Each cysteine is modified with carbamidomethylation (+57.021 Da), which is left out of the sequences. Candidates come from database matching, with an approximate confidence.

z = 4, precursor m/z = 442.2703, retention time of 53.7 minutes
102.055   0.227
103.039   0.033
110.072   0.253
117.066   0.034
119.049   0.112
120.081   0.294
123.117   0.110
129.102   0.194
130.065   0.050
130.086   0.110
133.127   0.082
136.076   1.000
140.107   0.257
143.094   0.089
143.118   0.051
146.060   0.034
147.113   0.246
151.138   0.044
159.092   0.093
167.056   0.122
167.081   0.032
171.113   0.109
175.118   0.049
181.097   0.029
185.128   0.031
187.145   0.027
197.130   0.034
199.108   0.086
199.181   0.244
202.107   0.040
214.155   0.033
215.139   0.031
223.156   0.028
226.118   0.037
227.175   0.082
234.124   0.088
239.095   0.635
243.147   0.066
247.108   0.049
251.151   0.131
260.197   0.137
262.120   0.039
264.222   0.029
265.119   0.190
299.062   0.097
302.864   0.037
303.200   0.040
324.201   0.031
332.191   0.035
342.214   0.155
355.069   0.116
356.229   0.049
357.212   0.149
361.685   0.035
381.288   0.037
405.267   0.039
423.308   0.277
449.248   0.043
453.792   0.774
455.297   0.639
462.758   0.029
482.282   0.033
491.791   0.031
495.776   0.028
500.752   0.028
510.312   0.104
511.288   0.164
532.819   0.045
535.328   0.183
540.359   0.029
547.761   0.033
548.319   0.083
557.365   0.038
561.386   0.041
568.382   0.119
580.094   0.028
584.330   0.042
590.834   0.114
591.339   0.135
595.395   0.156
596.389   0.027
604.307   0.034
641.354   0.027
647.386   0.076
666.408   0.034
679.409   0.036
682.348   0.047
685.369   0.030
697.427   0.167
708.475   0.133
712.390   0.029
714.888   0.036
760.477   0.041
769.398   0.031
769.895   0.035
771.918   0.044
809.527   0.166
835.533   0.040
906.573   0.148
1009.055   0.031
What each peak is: {"147.113": "y_1 +K", "260.197": "y_2 +L", "595.395": "y_5 +HVV", "708.475": "y_6 +L", "809.527": "y_7 +T", "405.267": "y_7^2", "906.573": "y_8 +P", "453.792": "y_8^2", "302.864": "y_8^3", "535.328": "y_9^2 +Y", "357.212": "y_9^3", "243.147": "b_2 +NK", "342.214": "b_3 +V", "455.297": "b_4 +I", "568.382": "b_5 +I", "697.427": "b_6 +E", "129.102": "y_1-H2O", "130.086": "y_1-NH3", "590.834": "y_10-H2O^2", "591.339": "y_10-NH3^2", "647.386": "y_11-H2O^2", "226.118": "b_2-NH3", "324.201": "b_3-H2O", "679.409": "b_6-H2O", "171.113": "int(PT-CO)", "181.097": "int(PT-H2O)", "187.145": "int(TL-CO)", "197.130": "int(TL-H2O)", "199.108": "int(PT)", "199.181": "int(II-CO)", "215.139": "int(TL)", "223.156": "int(LH-CO)", "227.175": "int(II)", "251.151": "int(LH)", "449.248": "int(PTLH)", "548.319": "int(PTLHV)", "102.055": "imm. E", "110.072": "imm. H", "136.076": "imm. Y", "303.200": "y_8^3 iso1"}
Hits: {"NKVIIEYPTLHVVLK": 0.99}
Modified residues: none
Formula: C84H140N20O21
Theoretical neutral mass: 1765.0502 Da
Backbone bonds with an ion: 11 of 14
Organism: Homo sapiens
Neutral mass: 1765.052 Da
Residues whose order the peaks leave open: N1-K2, H11-V13

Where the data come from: Sample organism: Homo sapiens. Sample details: strain: Jurkat; extract: K-GG peptide immunoprecipitation; method: SILAC triple labelling (light/medium/heavy), basic reversed-phase fractionation; fraction: basic reversed-phase fraction 8. Proteins were proteolysed with trypsin. The method of fragmentation was HCD.